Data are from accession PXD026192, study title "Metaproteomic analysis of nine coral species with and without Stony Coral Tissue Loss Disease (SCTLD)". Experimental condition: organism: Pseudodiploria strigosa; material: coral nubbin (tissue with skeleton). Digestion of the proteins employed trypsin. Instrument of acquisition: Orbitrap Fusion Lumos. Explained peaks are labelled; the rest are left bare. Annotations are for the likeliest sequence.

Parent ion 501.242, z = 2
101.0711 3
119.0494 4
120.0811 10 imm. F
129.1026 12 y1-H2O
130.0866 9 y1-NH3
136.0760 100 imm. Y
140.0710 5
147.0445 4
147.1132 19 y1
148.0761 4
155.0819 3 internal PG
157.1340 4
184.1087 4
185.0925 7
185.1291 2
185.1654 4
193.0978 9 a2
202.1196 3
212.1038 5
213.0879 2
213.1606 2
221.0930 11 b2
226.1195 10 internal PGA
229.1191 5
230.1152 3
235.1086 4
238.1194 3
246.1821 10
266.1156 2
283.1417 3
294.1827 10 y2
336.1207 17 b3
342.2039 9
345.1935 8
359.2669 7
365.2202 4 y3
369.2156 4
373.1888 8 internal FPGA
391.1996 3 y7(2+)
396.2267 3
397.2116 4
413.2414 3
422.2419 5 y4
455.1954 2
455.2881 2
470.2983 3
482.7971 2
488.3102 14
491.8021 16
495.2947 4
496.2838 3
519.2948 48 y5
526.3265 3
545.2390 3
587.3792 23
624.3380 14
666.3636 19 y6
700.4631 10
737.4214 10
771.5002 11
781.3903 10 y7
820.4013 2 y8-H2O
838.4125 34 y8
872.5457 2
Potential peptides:
- YGDFPGAFK: 99%
Modified residues: none
Monoisotopic mass: 1000.4654 Da
Intensity explained: 58%
Bond coverage: 8 of 8
Neutral mass: 1000.469 Da
Order not fixed by the main ion series: none